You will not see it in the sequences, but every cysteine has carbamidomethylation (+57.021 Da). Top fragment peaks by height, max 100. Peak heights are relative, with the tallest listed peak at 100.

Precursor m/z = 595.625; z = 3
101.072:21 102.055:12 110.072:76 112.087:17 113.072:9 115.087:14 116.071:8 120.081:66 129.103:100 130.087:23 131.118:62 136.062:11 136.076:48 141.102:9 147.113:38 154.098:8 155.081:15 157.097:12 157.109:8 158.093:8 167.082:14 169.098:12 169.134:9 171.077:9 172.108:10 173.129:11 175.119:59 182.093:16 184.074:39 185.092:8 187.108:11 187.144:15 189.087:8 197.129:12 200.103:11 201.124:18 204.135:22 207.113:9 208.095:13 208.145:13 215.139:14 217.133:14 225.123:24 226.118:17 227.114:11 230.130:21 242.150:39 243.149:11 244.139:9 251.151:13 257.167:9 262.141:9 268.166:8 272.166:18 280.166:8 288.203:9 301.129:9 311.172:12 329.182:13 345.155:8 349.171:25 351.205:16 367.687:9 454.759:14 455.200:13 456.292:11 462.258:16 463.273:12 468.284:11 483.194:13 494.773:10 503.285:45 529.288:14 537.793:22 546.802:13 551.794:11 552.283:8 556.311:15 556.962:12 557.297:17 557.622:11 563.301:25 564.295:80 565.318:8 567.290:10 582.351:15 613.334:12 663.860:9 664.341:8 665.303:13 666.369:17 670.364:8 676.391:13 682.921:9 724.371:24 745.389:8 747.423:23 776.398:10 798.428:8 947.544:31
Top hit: QAYHLS(ph)PPQTPGRPR
ID confidence: strong
Modifications: phosphorylation on S6 | Cleavages seen: 6 of 14 | From protein: Ser/arg-related nuclear matrix protein (NCU03758, Q1K7B6)
Labelled peaks: 175.119 y1; 243.149 y4^2+; 582.351 y5; 454.759 y8^2+; 503.285 y9^2+; 200.103 b2; 157.109 y1-18; 158.093 y1-17; 565.318 y5-17; 666.369 y6-17; 494.773 y9-17^2+; 537.793 y10-98^2+; 182.093 b2-18; 345.155 b3-18; 483.194 b4-17; 101.072 a1; 172.108 a2; 110.072 immonium H; 112.087 immonium R-17; 136.076 immonium Y

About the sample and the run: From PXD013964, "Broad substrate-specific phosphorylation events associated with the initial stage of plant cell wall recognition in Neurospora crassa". The sample was obtained from Neurospora crassa. Conditions of this sample: strain: FGSC 2489; genotype: wild type; medium: Vogel's salts, pre-grown on 2% sucrose; treatment: glucomannodextrins; dose: 2 mM; time: 2 minute; extract: IMAC phosphopeptide enrichment. Protease for the digest: trypsin. Instrument | Q Exactive.